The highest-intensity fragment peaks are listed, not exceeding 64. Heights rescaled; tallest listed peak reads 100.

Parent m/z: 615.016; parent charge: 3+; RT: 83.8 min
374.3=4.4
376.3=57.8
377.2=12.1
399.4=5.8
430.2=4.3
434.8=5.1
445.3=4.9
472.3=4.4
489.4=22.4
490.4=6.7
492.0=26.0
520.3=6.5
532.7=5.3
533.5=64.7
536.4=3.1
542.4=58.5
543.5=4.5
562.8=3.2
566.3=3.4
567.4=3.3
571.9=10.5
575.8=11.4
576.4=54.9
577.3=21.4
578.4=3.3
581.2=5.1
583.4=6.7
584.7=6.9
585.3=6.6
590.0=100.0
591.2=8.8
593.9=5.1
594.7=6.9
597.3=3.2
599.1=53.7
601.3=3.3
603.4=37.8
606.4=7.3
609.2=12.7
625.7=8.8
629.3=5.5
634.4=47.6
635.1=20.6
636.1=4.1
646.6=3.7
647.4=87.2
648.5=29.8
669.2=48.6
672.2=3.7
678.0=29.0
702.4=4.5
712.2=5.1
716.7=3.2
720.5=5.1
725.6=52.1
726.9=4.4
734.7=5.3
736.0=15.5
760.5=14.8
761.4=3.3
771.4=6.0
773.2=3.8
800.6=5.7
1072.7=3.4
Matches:
1. [TMT6plex]-LSHDDANTIASLK[TMT6plex] (prob. 0.99)
Chemical formula: C74[13C]8H137N19[15N]2O26; Share of listed intensity explained: 70%; Cleavages seen: 7 of 12; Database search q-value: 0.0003; Protein match: Cilia- and flagella-associated protein 58 (PAPYR_8556, A0ABQ8UAD3); Protein positions: 105-117; Species: Paratrimastix pyriformis; Measured neutral mass: 1842.026 Da; Order not shown by the fragments: L1-A6
Peak annotations: b9-H2O^2+ at 590.0; y4 at 647.4; b8-H2O^2+ at 533.5; b8^2+ at 542.4; y1 at 376.3; y3 at 576.4; b9^2+ at 599.1; b12-H2O^2+ at 725.6; b10^2+ at 634.4; y4 isotope at 648.5; b11^2+ at 678.0; b7^2+ at 492.0; y2 at 489.4; y3 isotope at 577.3; y5 at 760.5; parent-H2O^3+ at 609.2; y1 isotope at 377.2; y2 isotope at 490.4; b6^2+ at 434.8; y5 isotope at 761.4

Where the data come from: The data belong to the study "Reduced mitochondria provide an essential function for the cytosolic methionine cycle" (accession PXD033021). Taxon: Paratrimastix pyriformis. Recorded for this sample: material: cells; tmt channels: differential centrifugation subcellular fractions (LOPIT). Protein digestion was performed with trypsin. The mass spectrometer used was Orbitrap Fusion, with CID as the fragmentation method. Fragment masses are of low resolution, good to about 0.5 m/z.